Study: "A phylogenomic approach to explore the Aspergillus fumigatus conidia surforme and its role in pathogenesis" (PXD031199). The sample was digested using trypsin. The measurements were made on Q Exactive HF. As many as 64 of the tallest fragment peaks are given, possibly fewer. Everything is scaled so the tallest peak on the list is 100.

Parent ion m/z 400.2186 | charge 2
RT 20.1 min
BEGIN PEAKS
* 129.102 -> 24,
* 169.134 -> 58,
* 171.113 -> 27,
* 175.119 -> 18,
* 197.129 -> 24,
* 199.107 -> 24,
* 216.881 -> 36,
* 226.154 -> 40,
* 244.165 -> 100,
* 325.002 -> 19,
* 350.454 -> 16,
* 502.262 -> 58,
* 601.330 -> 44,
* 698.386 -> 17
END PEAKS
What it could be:
1. TPVNGSPK 99%
PTMs: none | Formula: C34H58N10O12 | Error: -1.1 ppm | Share of listed intensity explained: 82% | Precursor neutral mass: 798.423 Da | Residues the ladder does not order: N4-S6, P7-K8
Assigned peaks: 129.10: y(1)-18; 169.13: int PV-28; 171.11: a(2); 197.13: int PV; 199.11: b(2); 226.15: y(2)-18; 244.17: y(2); 502.26: y(5); 601.33: y(6); 698.39: y(7)